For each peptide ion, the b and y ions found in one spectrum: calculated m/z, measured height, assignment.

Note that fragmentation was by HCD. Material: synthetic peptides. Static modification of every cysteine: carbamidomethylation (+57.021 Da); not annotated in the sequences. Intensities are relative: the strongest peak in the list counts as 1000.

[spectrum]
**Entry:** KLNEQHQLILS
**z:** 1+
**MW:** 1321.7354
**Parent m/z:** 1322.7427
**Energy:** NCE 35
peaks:
991.532:1000 "b8+"
750.389:900 "b6+"
1104.616:900 "b9+"
878.448:840 "b7+"
1217.700:430 "b10+"
710.420:240 "y6+"
613.330:180 "b5+"
485.272:70 "b4+"
356.229:40 "b3+"
838.478:30 "y7+"
1081.564:30 "y9+"
573.361:20 "y5+"
967.521:10 "y8+"
1194.648:10 "y10+"

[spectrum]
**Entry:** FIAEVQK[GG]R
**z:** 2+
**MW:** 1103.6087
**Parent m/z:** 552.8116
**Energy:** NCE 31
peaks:
844.464:1000 "y6+"
773.426:250 "y5+"
261.160:210 "b2+"
644.384:170 "y4+"
545.315:130 "y3+"
175.119:90 "y1+"
332.197:50 "b3+"
322.696:40 "y4++"
422.735:40 "y6++"
957.548:40 "y7+"
417.257:30 "y2+"
461.239:30 "b4+"

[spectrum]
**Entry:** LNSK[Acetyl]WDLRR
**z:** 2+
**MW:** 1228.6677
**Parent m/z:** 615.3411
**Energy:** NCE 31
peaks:
175.119:1000 "y1+"
444.304:820 "y3+"
501.778:560 "y7++"
558.799:550 "y8++"
228.134:490 "b2+"
1055.563:430 "b8+"
786.378:210 "b6+"
315.166:150 "b3+"
745.410:140 "y5+"
458.262:130 "y6++"
485.272:130 "b4+"
1002.548:100 "y7+"
671.351:90 "b5+"
450.235:80 "b7++"
331.220:30 "y2+"
373.209:30 "y5++"
528.285:30 "b8++"
899.462:30 "b7+"

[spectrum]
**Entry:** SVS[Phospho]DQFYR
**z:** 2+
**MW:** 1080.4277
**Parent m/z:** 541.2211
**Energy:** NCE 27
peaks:
895.335:1000 "y6+"
187.108:450 "b2+"
485.251:420 "y3+"
613.309:380 "y4+"
338.182:240 "y2+"
728.336:240 "y5+"
175.119:180 "y1+"
354.106:60 "b3+"
497.705:30 "y7++"
469.133:20 "b4+"
307.158:10 "y4++"
597.192:10 "b5+"

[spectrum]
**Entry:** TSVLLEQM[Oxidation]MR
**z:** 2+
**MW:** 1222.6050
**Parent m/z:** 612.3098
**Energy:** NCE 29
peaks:
823.380:1000 "y6+"
710.296:860 "y5+"
936.464:720 "y7+"
288.155:460 "b3+"
581.253:370 "y4+"
189.087:250 "b2+"
1035.533:240 "y8+"
401.239:200 "b4+"
175.119:130 "y1+"
468.736:110 "y7++"
453.195:100 "y3+"
306.159:80 "y2+"
514.324:40 "b5+"
412.194:30 "y6++"
518.270:20 "y8++"
918.460:20 "b8+"

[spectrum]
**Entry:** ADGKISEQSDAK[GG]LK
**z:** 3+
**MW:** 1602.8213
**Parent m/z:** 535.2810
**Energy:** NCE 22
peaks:
709.386:1000 "y12++"
775.431:790 "y6+"
688.399:520 "y5+"
766.899:480 "y13++"
415.206:460 "b8++"
573.372:390 "y4+"
701.346:390 "b7+"
187.071:370 "b2+"
516.236:270 "b10++"
502.335:250 "y3+"
388.219:220 "y6++"
458.722:210 "b9++"
452.248:170 "y7++"
829.405:160 "b8+"
260.197:140 "y2+"
672.823:130 "b12++"
729.365:120 "b13++"
147.113:100 "y1+"
344.703:80 "y5++"
485.272:80 "b5+"
551.754:80 "b11++"
616.828:70 "y10++"
351.177:60 "b7++"
560.286:60 "y9++"
572.304:60 "b6+"
680.875:50 "y11++"
903.489:50 "y7+"
916.437:40 "b9+"
287.190:30 "y4++"
244.093:20 "b3+"
372.188:20 "b4+"
1031.464:20 "b10+"
1119.564:20 "y9+"
1102.501:10 "b11+"

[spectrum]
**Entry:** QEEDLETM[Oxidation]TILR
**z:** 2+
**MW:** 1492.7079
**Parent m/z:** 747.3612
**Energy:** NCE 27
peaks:
879.460:1000 "y7+"
750.418:900 "y6+"
1236.614:490 "y10+"
992.544:360 "y8+"
1107.571:360 "y9+"
258.108:270 "b2+"
288.203:270 "y2+"
175.119:210 "y1+"
502.335:210 "y4+"
649.370:200 "y5+"
401.287:100 "y3+"
387.151:90 "b3+"
1365.657:80 "y11+"
502.178:70 "b4+"
615.262:50 "b5+"
496.776:30 "y8++"
744.305:20 "b6+"